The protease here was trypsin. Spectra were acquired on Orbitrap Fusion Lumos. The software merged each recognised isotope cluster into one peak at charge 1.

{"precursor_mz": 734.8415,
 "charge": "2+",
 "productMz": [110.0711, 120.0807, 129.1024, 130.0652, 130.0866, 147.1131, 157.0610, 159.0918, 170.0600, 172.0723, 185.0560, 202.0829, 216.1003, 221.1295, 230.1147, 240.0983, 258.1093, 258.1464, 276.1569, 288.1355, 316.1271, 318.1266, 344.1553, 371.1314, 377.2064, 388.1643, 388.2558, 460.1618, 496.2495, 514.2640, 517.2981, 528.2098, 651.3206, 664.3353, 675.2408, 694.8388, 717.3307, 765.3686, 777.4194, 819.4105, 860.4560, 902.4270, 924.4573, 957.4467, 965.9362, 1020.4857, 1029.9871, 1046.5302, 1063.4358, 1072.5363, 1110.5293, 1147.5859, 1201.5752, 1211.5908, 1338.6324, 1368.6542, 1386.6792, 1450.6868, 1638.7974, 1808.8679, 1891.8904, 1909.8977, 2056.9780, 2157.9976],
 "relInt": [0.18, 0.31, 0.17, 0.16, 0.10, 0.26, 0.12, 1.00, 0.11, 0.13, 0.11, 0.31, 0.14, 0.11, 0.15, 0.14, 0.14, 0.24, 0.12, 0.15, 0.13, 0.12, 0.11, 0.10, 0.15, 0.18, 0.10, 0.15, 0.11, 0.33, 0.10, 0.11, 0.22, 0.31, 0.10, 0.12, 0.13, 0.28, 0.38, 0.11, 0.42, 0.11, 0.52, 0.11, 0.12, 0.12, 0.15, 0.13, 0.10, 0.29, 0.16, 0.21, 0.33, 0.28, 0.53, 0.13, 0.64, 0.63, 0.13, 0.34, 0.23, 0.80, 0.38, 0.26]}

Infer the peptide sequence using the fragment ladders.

The precursor ion at m/z 734.8415 carries charge 2+, so its neutral mass is 1467.668 Da.

y ions, from the C-terminus, starting at water plus a proton (19.018):
y1 147.1131: +128.0953 = K
y3 388.2558: +241.1427 = tentatively L/I + Q, order unknown
y4 517.2981: +129.0423 = E
y5 664.3353: +147.0372 = M(+15.99)
y6 777.4194: +113.0841 = L/I
y7 924.4573: +147.0379 = M(+15.99)
y8 1110.5293: +186.0720 = W
y9 1211.5908: +101.0615 = T
Last y ion to whole peptide (MH+): 257.08 = tentatively E + Q, order unknown

Result: [257.08 Da]TWM(+15.99)LM(+15.99)E[241.1427 Da]K, incomplete where a mass is shown. Each L may be isoleucine.

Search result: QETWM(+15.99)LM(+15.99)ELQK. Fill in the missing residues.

Gap 257.08 -> QE (257.101)
Gap 241.1427 -> LQ (241.143)
Total: 1467.674 Da calculated, 1467.668 Da from the precursor.

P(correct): 0.99
Annotation: 159.0918 (imm W) | 924.4573 (y_7) | 860.4560 (y_7-CH4SO) | 777.4194 (y_6) | 664.3353 (y_5) | 1211.5908 (y_9) | 147.1131 (y_1) | 258.1464 (y_2-NH3) | 1147.5859 (y_9-CH4SO) | 129.1024 (y_1-H2O) | 1110.5293 (y_8) | 230.1147 (a_2) | 258.1093 (b_2) | 240.0983 (b_2-H2O) | 1046.5302 (y_8-CH4SO) | 528.2098 (b_4-NH3) | 1063.4358 (b_8-H2O) | 675.2408 (b_5-NH3) | 388.2558 (y_3) | 130.0866 (y_1-NH3) | 517.2981 (y_4)